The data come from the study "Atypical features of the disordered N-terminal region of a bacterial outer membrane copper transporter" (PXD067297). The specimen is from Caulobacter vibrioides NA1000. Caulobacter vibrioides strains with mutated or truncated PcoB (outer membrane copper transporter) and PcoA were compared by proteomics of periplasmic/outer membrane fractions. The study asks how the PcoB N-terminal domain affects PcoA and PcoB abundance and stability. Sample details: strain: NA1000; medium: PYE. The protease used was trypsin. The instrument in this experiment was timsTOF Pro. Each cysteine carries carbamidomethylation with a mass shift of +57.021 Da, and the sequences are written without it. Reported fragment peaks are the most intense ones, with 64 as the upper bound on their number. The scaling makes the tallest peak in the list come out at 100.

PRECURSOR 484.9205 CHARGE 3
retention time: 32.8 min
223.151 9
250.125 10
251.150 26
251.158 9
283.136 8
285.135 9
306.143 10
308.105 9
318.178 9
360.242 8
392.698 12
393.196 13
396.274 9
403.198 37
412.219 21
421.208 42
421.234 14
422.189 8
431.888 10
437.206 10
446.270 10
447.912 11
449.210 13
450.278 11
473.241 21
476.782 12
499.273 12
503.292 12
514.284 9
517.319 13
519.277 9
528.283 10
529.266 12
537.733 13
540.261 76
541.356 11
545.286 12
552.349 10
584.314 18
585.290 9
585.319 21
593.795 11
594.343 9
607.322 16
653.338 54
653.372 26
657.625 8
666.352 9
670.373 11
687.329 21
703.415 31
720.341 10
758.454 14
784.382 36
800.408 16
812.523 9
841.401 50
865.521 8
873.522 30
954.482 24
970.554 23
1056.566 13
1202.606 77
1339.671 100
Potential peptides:
1. LHFTLGMLHNNR [99%]
Molecular formula: C64H101N21O16S | Backbone bonds with an ion: 9 of 11 | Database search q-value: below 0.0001 | From protein: TetR-family transcriptional regulator (CCNA_02161, A0A0H3C9Q1) | Location: 174-185 | Order taken from the database: N10-R12
Assigned peaks:
223.151 9 [a2]
250.125 10 [unknown]
251.150 26 [b2]
251.158 9 [unknown]
283.136 8 [unknown]
285.135 9 [int(HF)]
306.143 10 [unknown]
308.105 9 [unknown]
318.178 9 [unknown]
360.242 8 [unknown]
392.698 12 [y6^2+]
393.196 13 [unknown]
396.274 9 [unknown]
403.198 37 [y3]
412.219 21 [unknown]
421.208 42 [y7^2+]
421.234 14 [unknown]
422.189 8 [unknown]
431.888 10 [unknown]
437.206 10 [unknown]
446.270 10 [unknown]
447.912 11 [unknown]
449.210 13 [unknown]
450.278 11 [unknown]
473.241 21 [unknown]
476.782 12 [unknown]
499.273 12 [b4]
503.292 12 [unknown]
514.284 9 [unknown]
517.319 13 [unknown]
519.277 9 [y9-H2O^2+]
528.283 10 [y9^2+]
529.266 12 [unknown]
537.733 13 [unknown]
540.261 76 [y4]
541.356 11 [unknown]
545.286 12 [unknown]
552.349 10 [unknown]
584.314 18 [unknown]
585.290 9 [unknown]
585.319 21 [unknown]
593.795 11 [unknown]
594.343 9 [b5-H2O]
607.322 16 [unknown]
653.338 54 [y5]
653.372 26 [unknown]
657.625 8 [unknown]
666.352 9 [unknown]
670.373 11 [unknown]
687.329 21 [unknown]
703.415 31 [unknown]
720.341 10 [unknown]
758.454 14 [unknown]
784.382 36 [y6]
800.408 16 [b7]
812.523 9 [unknown]
841.401 50 [y7]
865.521 8 [unknown]
873.522 30 [unknown]
954.482 24 [y8]
970.554 23 [unknown]
1056.566 13 [unknown]
1202.606 77 [y10]
1339.671 100 [y11]